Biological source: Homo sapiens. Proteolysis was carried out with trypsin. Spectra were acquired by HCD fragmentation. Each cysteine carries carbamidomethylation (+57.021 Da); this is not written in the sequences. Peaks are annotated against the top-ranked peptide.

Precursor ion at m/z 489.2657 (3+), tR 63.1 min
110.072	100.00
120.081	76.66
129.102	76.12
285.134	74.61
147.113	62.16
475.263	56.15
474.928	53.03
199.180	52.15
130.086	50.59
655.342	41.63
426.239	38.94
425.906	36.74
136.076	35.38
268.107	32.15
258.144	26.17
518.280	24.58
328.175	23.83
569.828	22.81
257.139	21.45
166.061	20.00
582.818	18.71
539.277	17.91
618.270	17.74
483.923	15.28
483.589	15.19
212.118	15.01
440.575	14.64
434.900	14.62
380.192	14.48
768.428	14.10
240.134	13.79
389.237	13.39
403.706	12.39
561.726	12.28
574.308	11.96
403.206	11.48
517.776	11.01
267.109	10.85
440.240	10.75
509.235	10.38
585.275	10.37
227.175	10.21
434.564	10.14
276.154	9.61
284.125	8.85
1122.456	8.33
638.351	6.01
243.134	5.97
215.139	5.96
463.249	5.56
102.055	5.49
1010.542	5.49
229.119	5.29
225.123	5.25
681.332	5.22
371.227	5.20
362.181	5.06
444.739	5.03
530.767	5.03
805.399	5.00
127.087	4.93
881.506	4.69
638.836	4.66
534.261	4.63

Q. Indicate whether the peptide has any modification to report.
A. Modified: yes (carbamylation on the N-terminus).

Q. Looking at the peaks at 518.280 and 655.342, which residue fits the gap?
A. gap=137.062; residue=histidine (H); residue mass=137.059

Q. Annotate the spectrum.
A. 102.055 Imm-E, 110.072 Imm-H, 120.081 Imm-F, 129.102 y1-H2O, 130.086 y1-NH3, 147.113 y1, 258.144 y2-H2O, 276.154 y2, 328.175 y5++, 362.181 int. IHE-H2O, 371.227 y3-H2O, 380.192 int. IHE, 389.237 y3, 425.906 y10+++, 426.239 y10+++ isotope, 483.589 precursor-NH3+++, 483.923 precursor-NH3+++ isotope, 509.235 int. HELE, 518.280 y4, 530.767 b8-NH3++, 539.277 b8++, 569.828 y9++, 585.275 b4, 638.351 y10++, 655.342 y5, 681.332 b5-NH3, 768.428 y6, 881.506 y7, 1010.542 y8

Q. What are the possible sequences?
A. [+43.0058]-FHKEIIHELEK (98%)